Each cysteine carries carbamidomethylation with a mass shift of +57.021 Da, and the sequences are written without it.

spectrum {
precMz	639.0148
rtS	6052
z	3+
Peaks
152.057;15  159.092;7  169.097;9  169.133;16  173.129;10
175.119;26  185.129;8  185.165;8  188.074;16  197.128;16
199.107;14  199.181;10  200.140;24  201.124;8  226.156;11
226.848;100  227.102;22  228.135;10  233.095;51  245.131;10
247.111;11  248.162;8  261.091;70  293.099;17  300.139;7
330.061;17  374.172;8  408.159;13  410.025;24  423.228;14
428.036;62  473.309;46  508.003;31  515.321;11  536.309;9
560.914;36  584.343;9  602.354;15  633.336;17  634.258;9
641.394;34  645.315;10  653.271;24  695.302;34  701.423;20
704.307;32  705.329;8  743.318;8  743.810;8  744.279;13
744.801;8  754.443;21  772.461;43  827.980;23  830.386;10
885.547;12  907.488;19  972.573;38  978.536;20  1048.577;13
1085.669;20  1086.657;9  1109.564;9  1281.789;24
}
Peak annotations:
233.095 → a2
248.162 → y2
261.091 → b2
374.172 → int(EFP)
408.159 → b3
423.228 → int(PEPV)
473.309 → y4
536.309 → int(PEPVI)
584.343 → y5-H2O
602.354 → y5
633.336 → precursor-NH3^3
634.258 → b5
641.394 → y12^2
701.423 → y6
754.443 → y14^2
772.461 → y7
827.980 → y15^2
830.386 → b7
885.547 → y8
972.573 → y9
1085.669 → y10
1281.789 → y12
Top hit: MEFPEPVISIAVEPKTK
Match confidence: confident
Other possibilities: nothing close
Mods: none | From protein: Elongation factor G (fusA, P0A6N0) | Neutral mass: 1914.023 Da

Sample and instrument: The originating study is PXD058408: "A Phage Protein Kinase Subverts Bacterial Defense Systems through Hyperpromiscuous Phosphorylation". Sample origin: Escherichia coli. Experimental condition: material: cells. Protease for the digest: trypsin. Method used for fragmentation: HCD.